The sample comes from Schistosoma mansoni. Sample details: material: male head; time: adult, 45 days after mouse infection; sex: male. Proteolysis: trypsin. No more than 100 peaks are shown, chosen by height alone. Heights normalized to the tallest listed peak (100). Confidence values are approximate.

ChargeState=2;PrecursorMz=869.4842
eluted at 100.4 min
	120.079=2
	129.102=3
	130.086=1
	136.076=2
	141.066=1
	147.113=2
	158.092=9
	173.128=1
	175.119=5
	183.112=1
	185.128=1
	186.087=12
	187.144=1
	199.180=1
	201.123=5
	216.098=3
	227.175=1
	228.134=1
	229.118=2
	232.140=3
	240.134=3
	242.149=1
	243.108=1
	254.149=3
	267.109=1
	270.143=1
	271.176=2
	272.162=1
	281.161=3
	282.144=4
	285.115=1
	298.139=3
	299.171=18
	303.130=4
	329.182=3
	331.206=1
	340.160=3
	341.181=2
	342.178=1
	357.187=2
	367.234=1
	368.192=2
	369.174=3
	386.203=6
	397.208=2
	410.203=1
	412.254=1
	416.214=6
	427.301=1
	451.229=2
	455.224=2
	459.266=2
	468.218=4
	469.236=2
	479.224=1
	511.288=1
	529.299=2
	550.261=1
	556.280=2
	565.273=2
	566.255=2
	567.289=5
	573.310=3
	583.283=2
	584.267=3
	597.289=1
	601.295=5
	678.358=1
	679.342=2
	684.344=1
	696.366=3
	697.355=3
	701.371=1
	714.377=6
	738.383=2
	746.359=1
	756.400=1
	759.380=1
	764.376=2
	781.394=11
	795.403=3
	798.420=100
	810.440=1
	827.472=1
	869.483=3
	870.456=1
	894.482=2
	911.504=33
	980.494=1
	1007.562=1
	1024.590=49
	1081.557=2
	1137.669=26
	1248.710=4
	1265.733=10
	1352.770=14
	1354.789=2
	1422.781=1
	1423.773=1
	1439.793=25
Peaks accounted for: a2 158.092 | internal LS-28 173.128 | y1 175.119 | internal LS-18 183.112 | internal AL 185.128 | b2 186.087 | internal II-28 199.180 | internal LS 201.123 | internal SQ 216.098 | internal II 227.175 | internal QV 228.134 | y2 232.140 | internal QI 242.149 | internal QN 243.108 | internal ALS-18 254.149 | a3 271.176 | internal ALS 272.162 | b3-18 281.161 | b3-17 282.144 | b3 299.171 | internal SSQ 303.130 | internal SQI 329.182 | y3 331.206 | internal PQN 340.160 | internal NQV 342.178 | b4-18 368.192 | b4-17 369.174 | b4 386.203 | internal LSSQ 416.214 | b5-18 455.224 | y4 459.266 | internal PQNQ 468.218 | y5-17 556.280 | internal PQNQV 567.289 | y5 573.310 | b6-18 583.283 | b6-17 584.267 | b6 601.295 | y6-17 684.344 | b7-18 696.366 | b7-17 697.355 | y6 701.371 | b7 714.377 | y7-17 781.394 | y7 798.420 | b8-17 810.440 | precursor^2 869.483 | y8-17 894.482 | y8 911.504 | y9-17 1007.562 | y9 1024.590 | y10 1137.669 | y11-17 1248.710 | y11 1265.733 | y12 1352.770 | y13-17 1422.781 | y13-17 13C 1423.773 | y13 1439.793
Assignment: NALSSQIIIPQNQVGR
Confidence: 0.99
Not ruled out: none
Modifications: none
Chemical formula: C74H128N24O24
Monoisotopic mass: 1736.9533 Da
Share of listed intensity explained: 86%
Bond coverage: 14 of 15
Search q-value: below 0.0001
From protein: Rab GDP dissociation inhibitor (G4VC25)
Residues: 318-333
Taxon: Schistosoma mansoni
Measured neutral mass: 1736.954 Da
Order not shown by the fragments: N1-A2